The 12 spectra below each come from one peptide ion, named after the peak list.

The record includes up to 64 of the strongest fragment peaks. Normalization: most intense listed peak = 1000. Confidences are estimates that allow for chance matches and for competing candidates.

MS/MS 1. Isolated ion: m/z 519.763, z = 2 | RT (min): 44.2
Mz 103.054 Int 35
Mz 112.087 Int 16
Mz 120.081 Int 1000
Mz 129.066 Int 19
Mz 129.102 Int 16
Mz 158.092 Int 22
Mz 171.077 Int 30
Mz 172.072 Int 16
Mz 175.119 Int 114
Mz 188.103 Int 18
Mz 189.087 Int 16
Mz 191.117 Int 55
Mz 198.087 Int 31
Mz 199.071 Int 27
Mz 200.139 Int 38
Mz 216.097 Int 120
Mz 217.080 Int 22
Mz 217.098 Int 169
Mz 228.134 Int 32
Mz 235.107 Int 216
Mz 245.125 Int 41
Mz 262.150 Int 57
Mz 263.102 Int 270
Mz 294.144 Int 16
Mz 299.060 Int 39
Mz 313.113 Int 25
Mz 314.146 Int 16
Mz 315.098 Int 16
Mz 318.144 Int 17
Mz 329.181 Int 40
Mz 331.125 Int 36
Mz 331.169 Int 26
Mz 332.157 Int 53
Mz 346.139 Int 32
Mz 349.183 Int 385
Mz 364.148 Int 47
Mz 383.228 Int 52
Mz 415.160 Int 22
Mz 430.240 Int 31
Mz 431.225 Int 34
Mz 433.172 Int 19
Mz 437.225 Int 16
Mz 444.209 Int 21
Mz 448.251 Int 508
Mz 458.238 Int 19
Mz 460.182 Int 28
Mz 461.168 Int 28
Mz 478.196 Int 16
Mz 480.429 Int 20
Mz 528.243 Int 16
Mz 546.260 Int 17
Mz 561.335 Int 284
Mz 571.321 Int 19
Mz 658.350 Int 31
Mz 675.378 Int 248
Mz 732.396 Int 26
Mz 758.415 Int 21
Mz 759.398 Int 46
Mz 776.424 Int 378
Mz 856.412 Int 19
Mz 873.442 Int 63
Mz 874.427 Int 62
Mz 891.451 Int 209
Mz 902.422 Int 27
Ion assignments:
175.12	y1 +R
262.15	y2 +S
349.18	y3 +S
448.25	y4 +V
561.34	y5 +L
675.38	y6 +N
776.42	y7 +T
891.45	y8 +D
263.10	b2 +FD
364.15	b3 +T
478.20	b4 +N
158.09	y1-NH3
245.13	y2-NH3
331.17	y3-H2O
332.16	y3-NH3
430.24	y4-H2O
431.23	y4-NH3
658.35	y6-NH3
758.42	y7-H2O
759.40	y7-NH3
873.44	y8-H2O
874.43	y8-NH3
437.23	y8-H2O^2
346.14	b3-H2O
460.18	b4-H2O
461.17	b4-NH3
235.11	a2
188.10	int TN-CO
189.09	int DT-CO
198.09	int TN-H2O
199.07	int DT-H2O
200.14	int NL-CO
216.10	int TN
217.08	int DT
228.13	int NL
313.11	int DTN-H2O
329.18	int TNL
331.13	int DTN
444.21	int DTNL
112.09	imm(R-NH3)
120.08	imm(F)
Putative peptide: FDTNLVSSR (very strong, 99%)

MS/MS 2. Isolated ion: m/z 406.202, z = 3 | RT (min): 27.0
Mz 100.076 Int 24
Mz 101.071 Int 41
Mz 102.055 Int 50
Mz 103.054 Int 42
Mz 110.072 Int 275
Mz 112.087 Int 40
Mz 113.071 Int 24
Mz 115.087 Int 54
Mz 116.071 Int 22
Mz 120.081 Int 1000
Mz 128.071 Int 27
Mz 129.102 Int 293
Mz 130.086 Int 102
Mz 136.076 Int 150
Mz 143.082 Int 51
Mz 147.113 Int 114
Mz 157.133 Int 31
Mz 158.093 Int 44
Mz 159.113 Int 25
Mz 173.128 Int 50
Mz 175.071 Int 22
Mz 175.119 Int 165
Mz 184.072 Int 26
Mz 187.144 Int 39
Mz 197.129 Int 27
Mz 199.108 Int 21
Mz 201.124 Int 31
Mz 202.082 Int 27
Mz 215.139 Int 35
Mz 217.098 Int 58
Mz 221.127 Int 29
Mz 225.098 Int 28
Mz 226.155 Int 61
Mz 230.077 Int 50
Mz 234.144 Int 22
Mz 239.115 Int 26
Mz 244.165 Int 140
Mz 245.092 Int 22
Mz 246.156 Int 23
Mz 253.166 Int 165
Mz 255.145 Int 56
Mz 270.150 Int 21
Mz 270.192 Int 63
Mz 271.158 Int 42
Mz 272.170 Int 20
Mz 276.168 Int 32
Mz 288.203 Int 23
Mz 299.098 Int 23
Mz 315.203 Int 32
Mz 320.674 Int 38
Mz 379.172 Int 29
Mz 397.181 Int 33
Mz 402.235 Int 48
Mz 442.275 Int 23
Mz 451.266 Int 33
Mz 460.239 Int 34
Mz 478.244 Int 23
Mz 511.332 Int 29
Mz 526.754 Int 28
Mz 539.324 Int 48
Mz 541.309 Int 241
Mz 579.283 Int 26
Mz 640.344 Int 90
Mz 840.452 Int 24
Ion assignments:
147.11	y1 +K
244.17	y2 +P
315.20	y3 +A
402.24	y4 +S
270.15	y5^2 +H
640.34	y6 +T
320.67	y6^2
840.45	y8 +SI
478.24	y9^2 +D
129.10	y1-H2O
130.09	y1-NH3
226.16	y2-H2O
526.75	y10-NH3^2
245.09	b2-NH3
173.13	int SI-CO
187.14	int IT-CO
197.13	int IT-H2O
201.12	int SI
202.08	int ND-CO
215.14	int IT
225.10	int HS
230.08	int ND
239.12	int TH
397.18	int THSA
110.07	imm(H)
120.08	imm(F)
Putative peptide: FNDSITHSAPK (very strong, 99%)

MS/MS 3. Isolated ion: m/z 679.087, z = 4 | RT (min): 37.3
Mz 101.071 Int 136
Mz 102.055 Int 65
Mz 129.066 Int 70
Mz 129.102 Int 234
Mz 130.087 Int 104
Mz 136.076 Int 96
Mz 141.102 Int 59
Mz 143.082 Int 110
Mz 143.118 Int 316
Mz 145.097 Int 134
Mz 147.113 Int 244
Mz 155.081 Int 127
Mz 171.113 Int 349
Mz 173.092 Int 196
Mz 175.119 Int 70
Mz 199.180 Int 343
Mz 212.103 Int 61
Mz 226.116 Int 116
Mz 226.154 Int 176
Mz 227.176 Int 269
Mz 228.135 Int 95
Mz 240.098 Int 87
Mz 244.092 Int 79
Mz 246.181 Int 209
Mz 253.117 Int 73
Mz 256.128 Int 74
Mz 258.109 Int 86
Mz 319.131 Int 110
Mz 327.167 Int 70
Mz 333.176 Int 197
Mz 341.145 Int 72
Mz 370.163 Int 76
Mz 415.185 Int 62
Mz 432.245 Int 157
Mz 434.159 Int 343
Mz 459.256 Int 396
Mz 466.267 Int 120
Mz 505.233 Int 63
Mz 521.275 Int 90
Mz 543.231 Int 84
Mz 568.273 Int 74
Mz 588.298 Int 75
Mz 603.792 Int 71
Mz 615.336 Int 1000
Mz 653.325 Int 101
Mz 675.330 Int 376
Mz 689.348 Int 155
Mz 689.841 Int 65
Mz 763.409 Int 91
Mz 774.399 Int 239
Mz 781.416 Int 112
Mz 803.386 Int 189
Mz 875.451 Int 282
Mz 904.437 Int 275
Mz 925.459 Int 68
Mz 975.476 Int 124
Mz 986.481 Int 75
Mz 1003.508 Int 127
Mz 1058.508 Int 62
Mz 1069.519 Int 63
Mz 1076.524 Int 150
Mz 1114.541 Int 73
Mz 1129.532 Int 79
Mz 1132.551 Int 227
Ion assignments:
147.11	y1 +K
333.18	y3 +GE
432.25	y4 +V
689.35	y6 +EQ
803.39	y7 +N
904.44	y8 +T
975.48	y9 +A
1076.52	y10 +T
171.11	b2 +VA
415.19	b4 +ED
129.10	y1-H2O
130.09	y1-NH3
1058.51	y10-H2O
653.33	b14-H2O^2
1132.55	b24-H2O^2
143.12	a2
244.09	int DGA
341.15	int DGAP
101.07	imm(Q)
102.06	imm(E)
Putative peptide: VAEDGAPKPATNATAATATATNEQVGEK (strong, 90%)

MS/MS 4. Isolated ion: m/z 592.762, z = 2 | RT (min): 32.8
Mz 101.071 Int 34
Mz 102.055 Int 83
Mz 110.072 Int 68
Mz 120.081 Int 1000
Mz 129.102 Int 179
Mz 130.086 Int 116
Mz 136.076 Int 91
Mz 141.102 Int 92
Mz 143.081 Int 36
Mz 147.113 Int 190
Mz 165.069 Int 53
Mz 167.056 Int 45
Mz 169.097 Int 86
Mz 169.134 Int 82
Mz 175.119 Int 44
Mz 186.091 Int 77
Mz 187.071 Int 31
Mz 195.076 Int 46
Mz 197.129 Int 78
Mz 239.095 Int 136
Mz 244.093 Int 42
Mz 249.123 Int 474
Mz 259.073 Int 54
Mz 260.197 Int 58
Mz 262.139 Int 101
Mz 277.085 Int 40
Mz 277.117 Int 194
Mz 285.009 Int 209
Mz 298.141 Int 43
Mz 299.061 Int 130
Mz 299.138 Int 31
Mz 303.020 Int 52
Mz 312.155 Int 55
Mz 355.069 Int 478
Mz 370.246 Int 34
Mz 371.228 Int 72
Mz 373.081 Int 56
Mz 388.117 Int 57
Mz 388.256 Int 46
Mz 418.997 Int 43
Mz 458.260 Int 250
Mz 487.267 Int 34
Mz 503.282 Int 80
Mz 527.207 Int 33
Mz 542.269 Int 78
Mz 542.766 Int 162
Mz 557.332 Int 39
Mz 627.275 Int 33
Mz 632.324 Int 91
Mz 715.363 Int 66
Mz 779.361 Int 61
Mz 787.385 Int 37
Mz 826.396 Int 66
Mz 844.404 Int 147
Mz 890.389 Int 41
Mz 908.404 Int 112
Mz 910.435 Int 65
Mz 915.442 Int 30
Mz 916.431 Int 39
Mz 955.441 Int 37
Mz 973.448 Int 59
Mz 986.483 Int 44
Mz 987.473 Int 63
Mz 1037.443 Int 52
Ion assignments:
147.11	y1 +K
260.20	y2 +L
388.26	y3 +Q
503.28	y4 +D
632.32	y5 +E
779.36	y6 +M[+15.9949]
908.40	y7 +E
1037.44	y8 +E
277.12	b2 +FE
129.10	y1-H2O
130.09	y1-NH3
370.25	y3-H2O
371.23	y3-NH3
715.36	y6-CH4SO
844.40	y7-CH4SO
890.39	y7-H2O
973.45	y8-CH4SO
249.12	a2
101.07	imm(Q)
102.06	imm(E)
120.08	imm(F)
Putative peptide: FEEM[+15.9949]EDQLK (very strong, 99%)

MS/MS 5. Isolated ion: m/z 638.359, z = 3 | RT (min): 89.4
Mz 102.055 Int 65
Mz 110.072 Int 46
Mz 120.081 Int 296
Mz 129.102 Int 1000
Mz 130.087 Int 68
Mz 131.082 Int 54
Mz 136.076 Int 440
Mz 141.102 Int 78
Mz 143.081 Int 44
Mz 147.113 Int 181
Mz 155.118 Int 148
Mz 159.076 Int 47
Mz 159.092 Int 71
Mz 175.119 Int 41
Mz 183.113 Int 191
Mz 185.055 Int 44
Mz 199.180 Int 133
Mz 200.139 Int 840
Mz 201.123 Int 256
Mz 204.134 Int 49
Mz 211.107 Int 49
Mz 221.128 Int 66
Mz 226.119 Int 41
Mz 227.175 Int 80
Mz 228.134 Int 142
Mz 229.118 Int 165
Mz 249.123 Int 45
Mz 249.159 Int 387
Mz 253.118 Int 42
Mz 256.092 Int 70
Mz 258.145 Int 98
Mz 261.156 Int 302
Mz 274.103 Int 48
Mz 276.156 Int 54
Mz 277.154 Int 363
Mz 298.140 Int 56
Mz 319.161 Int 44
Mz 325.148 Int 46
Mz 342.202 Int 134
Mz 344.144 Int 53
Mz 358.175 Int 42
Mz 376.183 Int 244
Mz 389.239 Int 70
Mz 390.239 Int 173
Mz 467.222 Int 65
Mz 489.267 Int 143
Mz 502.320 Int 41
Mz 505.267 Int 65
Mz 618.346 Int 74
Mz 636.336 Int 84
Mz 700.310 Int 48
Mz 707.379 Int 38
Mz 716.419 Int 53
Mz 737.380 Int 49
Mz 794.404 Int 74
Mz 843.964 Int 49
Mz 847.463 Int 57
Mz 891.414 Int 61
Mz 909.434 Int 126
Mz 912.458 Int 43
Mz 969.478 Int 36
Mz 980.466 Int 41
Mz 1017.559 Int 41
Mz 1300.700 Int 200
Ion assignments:
147.11	y1 +K
276.16	y2 +E
389.24	y3 +L
502.32	y4 +L
716.42	y6 +DV
847.46	y7 +M
1017.56	y9 +GL
1300.70	y11 +PW
228.13	b2 +NI
129.10	y1-H2O
130.09	y1-NH3
258.15	y2-H2O
211.11	b2-NH3
298.14	b3-NH3
200.14	a2
700.31	int PWGLMD
102.06	imm(E)
159.09	imm(W)
Putative peptide: NISGLKPWGLMDVLLEK (very strong, 99%)

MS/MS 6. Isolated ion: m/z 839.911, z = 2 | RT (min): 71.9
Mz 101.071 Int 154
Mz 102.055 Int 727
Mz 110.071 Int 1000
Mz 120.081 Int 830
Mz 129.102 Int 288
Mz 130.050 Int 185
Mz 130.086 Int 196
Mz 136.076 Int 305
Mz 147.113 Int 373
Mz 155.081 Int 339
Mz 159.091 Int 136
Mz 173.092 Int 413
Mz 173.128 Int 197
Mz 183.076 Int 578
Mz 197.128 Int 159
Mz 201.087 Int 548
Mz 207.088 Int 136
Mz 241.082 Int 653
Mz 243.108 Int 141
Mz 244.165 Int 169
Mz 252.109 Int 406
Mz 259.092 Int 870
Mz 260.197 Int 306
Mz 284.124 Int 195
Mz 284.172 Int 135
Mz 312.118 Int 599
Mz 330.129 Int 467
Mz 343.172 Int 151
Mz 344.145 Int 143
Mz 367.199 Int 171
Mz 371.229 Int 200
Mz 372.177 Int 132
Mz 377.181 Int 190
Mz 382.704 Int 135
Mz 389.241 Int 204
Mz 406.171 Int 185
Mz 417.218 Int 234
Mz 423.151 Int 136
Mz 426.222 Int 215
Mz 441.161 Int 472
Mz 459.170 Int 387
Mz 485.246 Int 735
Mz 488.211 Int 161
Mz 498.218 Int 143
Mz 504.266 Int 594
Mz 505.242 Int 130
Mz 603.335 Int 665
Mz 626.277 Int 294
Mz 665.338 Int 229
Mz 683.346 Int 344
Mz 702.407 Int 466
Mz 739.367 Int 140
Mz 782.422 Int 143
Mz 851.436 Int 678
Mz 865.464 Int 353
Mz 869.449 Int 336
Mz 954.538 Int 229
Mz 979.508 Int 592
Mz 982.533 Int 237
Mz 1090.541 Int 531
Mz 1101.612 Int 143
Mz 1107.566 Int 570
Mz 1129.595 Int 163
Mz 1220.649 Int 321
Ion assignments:
147.11	y1 +K
260.20	y2 +L
389.24	y3 +E
504.27	y4 +D
603.34	y5 +V
702.41	y6 +V
865.46	y7 +Y
979.51	y8 +N
1107.57	y9 +Q
1220.65	y10 +I
201.09	b2 +EA
330.13	b3 +E
459.17	b4 +E
129.10	y1-H2O
130.09	y1-NH3
371.23	y3-H2O
1090.54	y9-NH3
183.08	b2-H2O
312.12	b3-H2O
441.16	b4-H2O
102.06	a1
173.09	a2
241.08	int EE-H2O
243.11	int QN
259.09	int EE
344.15	int VDE
372.18	int EEI
377.18	int NYV
406.17	int QNY
505.24	int QNYV
101.07	imm(Q)
136.08	imm(Y)
Putative peptide: EAEEIQNYVVDELK (very strong, 99%)

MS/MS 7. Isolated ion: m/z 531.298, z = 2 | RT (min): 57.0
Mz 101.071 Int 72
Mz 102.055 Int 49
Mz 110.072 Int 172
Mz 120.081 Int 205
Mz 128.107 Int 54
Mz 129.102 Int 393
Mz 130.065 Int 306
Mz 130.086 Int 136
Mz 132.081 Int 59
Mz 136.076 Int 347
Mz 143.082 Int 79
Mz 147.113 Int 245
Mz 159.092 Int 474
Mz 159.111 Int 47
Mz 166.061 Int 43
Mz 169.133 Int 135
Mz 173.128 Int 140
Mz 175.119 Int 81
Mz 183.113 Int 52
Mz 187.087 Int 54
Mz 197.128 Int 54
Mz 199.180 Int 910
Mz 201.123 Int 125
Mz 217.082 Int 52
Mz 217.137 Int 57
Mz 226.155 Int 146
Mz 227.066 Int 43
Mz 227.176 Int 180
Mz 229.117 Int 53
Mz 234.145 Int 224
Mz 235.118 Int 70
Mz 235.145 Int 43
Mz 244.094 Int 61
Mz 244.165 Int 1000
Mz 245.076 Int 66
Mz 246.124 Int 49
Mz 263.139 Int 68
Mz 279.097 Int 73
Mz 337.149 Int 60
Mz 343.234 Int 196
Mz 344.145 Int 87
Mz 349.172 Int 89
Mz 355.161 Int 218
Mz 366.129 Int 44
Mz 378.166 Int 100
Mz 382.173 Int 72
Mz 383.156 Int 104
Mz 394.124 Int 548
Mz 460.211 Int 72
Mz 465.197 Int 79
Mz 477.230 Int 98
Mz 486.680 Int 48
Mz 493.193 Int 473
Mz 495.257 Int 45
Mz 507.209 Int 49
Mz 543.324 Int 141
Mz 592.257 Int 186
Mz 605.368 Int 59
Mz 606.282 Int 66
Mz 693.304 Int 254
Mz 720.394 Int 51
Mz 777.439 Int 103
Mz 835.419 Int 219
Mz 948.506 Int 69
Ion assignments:
147.11	y1 +K
244.17	y2 +P
343.23	y3 +V
605.37	y5 +YV
720.39	y6 +D
835.42	y7 +D
948.51	y8 +L
227.18	b2 +LL
129.10	y1-H2O
130.09	y1-NH3
226.16	y2-H2O
199.18	a2
344.15	int LDD
378.17	int DYV
394.12	int DDY
493.19	int DDYV
507.21	int LDDY
136.08	imm(Y)
Putative peptide: LLDDYVVPK (very strong, 99%)

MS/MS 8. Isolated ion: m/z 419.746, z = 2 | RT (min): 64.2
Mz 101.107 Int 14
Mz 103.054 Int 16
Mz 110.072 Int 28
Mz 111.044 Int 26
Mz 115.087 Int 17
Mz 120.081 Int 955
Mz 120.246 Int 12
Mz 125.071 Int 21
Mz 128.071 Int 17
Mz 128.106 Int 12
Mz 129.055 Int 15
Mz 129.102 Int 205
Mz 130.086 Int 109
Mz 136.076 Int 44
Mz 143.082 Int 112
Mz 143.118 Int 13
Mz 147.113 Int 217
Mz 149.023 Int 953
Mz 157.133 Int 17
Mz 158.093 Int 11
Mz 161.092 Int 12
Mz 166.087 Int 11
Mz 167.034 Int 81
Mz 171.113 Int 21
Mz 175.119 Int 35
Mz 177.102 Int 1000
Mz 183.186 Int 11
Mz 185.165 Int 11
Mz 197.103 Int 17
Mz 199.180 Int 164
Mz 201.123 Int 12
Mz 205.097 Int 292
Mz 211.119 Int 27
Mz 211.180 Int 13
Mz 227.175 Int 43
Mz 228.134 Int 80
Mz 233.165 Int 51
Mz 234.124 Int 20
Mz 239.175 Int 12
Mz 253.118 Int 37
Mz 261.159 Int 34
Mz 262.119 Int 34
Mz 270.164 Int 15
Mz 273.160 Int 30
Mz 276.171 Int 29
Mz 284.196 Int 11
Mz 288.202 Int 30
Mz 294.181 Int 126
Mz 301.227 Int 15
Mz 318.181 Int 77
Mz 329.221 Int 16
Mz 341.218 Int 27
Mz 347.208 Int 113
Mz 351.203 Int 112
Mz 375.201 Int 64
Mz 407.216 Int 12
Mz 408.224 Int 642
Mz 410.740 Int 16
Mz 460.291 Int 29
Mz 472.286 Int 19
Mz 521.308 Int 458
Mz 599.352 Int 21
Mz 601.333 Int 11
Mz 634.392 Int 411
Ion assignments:
147.11	y1 +K
294.18	y2 +F
351.20	y3 +G
408.22	y4 +G
521.31	y5 +I
261.16	y5^2
634.39	y6 +L
205.10	b2 +GF
318.18	b3 +L
129.10	y1-H2O
130.09	y1-NH3
276.17	y2-H2O
177.10	a2
410.74	parent-H2O^2
143.12	int IG-CO
171.11	int IG
199.18	int LI-CO
227.18	int LI
228.13	int IGG
262.12	int GGF
284.20	int LIG
341.22	int LIGG
375.20	int IGGF
101.11	imm(K)
120.08	imm(F)
Putative peptide: GFLIGGFK (very strong, 99%)

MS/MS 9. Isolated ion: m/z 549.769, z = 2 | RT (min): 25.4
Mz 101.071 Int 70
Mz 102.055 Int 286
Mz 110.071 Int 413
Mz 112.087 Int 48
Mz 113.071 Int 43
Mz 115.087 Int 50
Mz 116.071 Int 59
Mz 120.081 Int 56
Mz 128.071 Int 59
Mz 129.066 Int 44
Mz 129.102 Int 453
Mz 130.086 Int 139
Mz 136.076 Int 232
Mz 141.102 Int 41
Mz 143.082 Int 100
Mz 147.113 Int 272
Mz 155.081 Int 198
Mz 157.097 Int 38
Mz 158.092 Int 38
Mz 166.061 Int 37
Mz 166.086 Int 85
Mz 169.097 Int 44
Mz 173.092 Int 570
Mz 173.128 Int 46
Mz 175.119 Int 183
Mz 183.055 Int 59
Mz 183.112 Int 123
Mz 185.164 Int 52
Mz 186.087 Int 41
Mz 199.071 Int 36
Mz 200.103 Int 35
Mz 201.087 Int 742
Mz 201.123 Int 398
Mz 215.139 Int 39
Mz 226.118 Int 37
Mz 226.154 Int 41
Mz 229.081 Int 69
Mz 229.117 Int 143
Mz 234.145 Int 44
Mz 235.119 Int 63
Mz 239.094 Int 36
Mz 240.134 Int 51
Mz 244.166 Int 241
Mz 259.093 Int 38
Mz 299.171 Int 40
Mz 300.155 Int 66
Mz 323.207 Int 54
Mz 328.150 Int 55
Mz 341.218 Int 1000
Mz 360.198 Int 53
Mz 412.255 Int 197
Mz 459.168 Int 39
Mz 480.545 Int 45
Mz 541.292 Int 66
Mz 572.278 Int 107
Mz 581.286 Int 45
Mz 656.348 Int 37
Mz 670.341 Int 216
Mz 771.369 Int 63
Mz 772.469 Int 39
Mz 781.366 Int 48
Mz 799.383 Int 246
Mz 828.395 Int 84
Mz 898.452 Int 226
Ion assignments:
147.11	y1 +K
244.17	y2 +P
341.22	y3 +P
412.26	y4 +A
670.34	y6 +EE
799.38	y7 +E
898.45	y8 +V
201.09	b2 +AE
300.16	b3 +V
129.10	y1-H2O
130.09	y1-NH3
226.15	y2-H2O
323.21	y3-H2O
781.37	y7-H2O
173.09	a2
141.10	int AP-CO
169.10	int AP
201.12	int EV-CO
229.12	int EV
259.09	int EE
459.17	int EEEA
102.06	imm(E)
Putative peptide: AEVEEEAPPK (very strong, 99%)

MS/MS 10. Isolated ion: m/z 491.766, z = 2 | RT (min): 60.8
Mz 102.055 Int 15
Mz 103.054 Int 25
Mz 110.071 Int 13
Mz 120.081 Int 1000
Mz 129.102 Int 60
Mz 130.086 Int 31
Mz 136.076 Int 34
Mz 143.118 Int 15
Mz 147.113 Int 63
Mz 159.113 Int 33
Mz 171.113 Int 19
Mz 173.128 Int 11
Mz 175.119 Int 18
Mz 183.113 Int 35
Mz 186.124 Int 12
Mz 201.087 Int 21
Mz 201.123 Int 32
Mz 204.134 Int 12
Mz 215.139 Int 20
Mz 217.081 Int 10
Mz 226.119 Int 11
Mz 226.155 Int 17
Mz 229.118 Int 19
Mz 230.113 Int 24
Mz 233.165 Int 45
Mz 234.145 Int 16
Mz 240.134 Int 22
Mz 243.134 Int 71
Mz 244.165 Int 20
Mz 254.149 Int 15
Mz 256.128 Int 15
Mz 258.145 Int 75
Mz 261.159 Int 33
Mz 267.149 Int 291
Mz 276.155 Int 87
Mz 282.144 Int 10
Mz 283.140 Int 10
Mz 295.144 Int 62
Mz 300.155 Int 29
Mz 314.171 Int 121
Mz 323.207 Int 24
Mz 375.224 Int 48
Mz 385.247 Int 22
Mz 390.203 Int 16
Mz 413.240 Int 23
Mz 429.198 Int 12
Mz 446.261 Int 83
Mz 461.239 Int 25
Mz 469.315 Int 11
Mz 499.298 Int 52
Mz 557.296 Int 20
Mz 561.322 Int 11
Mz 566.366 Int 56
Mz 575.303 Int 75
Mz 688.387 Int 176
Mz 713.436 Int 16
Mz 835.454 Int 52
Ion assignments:
147.11	y1 +K
276.16	y2 +E
375.22	y3 +V
446.26	y4 +A
575.30	y5 +E
688.39	y6 +L
835.45	y7 +F
295.14	b2 +FF
129.10	y1-H2O
130.09	y1-NH3
258.15	y2-H2O
557.30	y5-H2O
267.15	a2
143.12	int AV-CO
171.11	int AV
201.09	int EA
201.12	int VE-CO
215.14	int LE-CO
229.12	int VE
233.17	int FL-CO
243.13	int LE
261.16	int FL
282.14	int EAV-H2O
300.16	int EAV
314.17	int LEA
390.20	int FLE
413.24	int LEAV
429.20	int EAVE
461.24	int FLEA
102.06	imm(E)
120.08	imm(F)
Putative peptide: FFLEAVEK (very strong, 99%)

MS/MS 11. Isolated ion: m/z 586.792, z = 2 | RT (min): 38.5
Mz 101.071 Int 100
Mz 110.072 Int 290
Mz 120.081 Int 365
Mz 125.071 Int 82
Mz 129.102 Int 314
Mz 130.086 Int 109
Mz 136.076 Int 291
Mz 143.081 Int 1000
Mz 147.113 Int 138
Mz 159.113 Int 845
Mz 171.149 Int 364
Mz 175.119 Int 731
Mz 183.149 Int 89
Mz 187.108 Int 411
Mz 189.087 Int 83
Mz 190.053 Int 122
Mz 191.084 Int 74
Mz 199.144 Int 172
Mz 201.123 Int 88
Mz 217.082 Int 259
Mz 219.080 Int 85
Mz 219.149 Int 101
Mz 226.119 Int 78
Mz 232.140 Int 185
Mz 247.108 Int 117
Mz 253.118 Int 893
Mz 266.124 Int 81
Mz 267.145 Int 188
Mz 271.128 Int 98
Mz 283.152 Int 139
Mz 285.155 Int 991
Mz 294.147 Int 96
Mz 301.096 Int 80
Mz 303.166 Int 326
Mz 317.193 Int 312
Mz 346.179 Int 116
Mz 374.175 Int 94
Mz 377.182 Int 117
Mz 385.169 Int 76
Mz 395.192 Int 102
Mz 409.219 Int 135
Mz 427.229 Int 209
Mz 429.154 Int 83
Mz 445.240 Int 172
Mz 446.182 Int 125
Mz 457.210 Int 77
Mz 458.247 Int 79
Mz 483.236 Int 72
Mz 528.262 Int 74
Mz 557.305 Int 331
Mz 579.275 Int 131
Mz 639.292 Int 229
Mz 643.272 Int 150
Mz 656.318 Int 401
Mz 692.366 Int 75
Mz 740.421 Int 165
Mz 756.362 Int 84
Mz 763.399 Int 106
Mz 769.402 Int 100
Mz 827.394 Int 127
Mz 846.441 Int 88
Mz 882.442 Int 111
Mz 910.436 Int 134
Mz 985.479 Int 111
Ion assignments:
147.11	y1 +K
294.15	y2 +M[+15.9949]
457.21	y3 +Y
643.27	y5 +GE
756.36	y6 +L
827.39	y7 +A
199.14	b2 +VV
346.18	b3 +M[+15.9949]
129.10	y1-H2O
130.09	y1-NH3
579.28	y5-CH4SO
763.40	y7-CH4SO
910.44	y8-CH4SO
171.15	a2
136.08	imm(Y)
Putative peptide: VVM[+15.9949]ALGEYM[+15.9949]K (strong, 90%)

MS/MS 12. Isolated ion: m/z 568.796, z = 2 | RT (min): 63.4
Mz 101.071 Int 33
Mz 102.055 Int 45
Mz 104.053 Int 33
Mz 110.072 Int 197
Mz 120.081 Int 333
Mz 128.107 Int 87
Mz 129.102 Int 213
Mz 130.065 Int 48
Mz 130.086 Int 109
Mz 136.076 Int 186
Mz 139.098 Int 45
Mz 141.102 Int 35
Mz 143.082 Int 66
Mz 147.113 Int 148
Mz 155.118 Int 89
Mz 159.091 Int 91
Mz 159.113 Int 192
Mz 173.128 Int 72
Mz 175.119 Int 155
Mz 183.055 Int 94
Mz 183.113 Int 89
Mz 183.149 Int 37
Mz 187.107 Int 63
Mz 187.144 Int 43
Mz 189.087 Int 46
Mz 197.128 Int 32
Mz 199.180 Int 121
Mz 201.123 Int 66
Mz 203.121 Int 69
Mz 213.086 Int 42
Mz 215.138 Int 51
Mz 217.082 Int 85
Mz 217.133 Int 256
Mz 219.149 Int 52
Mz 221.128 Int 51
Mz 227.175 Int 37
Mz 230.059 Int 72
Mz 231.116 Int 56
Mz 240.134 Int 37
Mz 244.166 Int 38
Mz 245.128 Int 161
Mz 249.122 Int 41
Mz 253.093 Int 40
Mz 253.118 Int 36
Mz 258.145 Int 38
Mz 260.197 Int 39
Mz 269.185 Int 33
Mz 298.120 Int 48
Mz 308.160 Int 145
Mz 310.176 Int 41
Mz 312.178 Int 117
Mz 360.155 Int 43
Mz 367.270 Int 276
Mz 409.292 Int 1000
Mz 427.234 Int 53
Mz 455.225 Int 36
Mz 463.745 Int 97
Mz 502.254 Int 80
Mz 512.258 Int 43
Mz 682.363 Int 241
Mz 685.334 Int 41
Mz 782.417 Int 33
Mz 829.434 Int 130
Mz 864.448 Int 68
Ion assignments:
175.12	y1 +R
312.18	y2 +H
512.26	y4 +AE
682.36	y6 +LG
829.43	y7 +F
463.75	y8^2 +P
308.16	b3 +[-17.0265]-QVP
455.23	b4 +F
183.11	a2
427.23	a4
101.07	imm(Q)
102.06	imm(E)
110.07	imm(H)
120.08	imm(F)
Putative peptide: [-17.0265]-QVPFLGAEHR (very strong, 99%)

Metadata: Biological source: Drosophila melanogaster. The protein sample was treated with trypsin for digestion. For these measurements the instrument was Q Exactive and fragmentation was done by HCD.